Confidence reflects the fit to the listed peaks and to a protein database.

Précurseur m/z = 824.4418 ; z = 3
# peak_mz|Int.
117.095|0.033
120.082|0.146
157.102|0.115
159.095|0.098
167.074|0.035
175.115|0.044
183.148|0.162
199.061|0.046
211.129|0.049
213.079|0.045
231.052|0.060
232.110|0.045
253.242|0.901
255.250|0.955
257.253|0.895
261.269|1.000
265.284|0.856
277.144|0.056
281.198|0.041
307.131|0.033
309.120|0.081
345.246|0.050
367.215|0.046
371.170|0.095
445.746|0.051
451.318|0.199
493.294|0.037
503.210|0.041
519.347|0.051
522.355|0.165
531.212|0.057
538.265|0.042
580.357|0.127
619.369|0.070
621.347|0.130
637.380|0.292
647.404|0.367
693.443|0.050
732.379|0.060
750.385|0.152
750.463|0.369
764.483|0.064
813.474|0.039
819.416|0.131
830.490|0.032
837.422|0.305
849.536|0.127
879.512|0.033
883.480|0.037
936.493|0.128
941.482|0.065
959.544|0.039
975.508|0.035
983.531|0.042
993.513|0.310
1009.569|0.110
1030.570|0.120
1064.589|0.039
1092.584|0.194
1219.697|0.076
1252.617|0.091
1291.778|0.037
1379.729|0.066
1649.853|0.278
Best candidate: [TMTpro]-STQESVGVC[Carbamidomethyl]PLC[Carbamidomethyl]VLDAK[TMTpro]
Probability: 0.99
Calculated monoisotopic mass: 2470.3057 Da; Precursor mass error: -0.9 ppm; Explained intensity: 30%; Cleavages seen: 14 of 16; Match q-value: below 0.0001; Neutral mass: 2470.304 Da
Matched peaks: 371.17 [internal C[Carbamidomethyl]PL] | 451.32 [y1] | 493.29 [b2] | 522.36 [y2] | 619.37 [y3-H2O] | 621.35 [b3] | 637.38 [y3] | 732.38 [b4-H2O] | 750.39 [b4] | 750.46 [y4] | 819.42 [b5-H2O] | 837.42 [b5] | 849.54 [y5] | 936.49 [b6] | 975.51 [b7-H2O] | 993.51 [b7] | 1009.57 [y6] | 1064.59 [a8] | 1092.58 [b8] | 1219.70 [y8] | 1252.62 [b9] | 1379.73 [y9]

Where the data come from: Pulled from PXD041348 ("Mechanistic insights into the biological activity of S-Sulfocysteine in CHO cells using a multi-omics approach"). Derived from Cricetulus griseus. The sample: run type: fraction series; strain: CHO-K1 GS; material: cells; extract: tryptic peptides, high pH reversed-phase fraction; fraction: fraction 3. Protein cleavage by trypsin. The instrument was timsTOF Pro.